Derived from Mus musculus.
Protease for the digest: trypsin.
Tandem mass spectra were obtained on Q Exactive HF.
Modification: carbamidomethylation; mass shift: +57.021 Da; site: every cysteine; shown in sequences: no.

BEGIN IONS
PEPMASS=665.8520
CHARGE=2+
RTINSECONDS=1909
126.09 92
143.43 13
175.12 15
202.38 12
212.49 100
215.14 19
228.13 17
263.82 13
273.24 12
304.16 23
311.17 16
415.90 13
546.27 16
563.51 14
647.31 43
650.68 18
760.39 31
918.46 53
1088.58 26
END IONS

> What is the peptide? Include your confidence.
#1 LEK[+42.0106]GTITQNER 0.98

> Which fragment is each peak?
| m/z | ion |
|---|---|
| 126.09 | imm. K(ac)-NH3 |
| 918.46 | y8+ |
| 647.31 | y5+ |
| 760.39 | y6+ |
| 1088.58 | y9+ |
| 304.16 | y2+ |
| 215.14 | a2+ |
| 228.13 | K[+42.0106]G internal |
| 546.27 | y4+ |
| 175.12 | y1+ |

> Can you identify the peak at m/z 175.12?
For m/z 175.12, the assignment is y1+: the last residue (R), charge 1+.

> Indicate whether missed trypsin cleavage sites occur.
No.

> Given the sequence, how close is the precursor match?
The theoretical m/z is 665.8517, which gives an error of +0.5 ppm.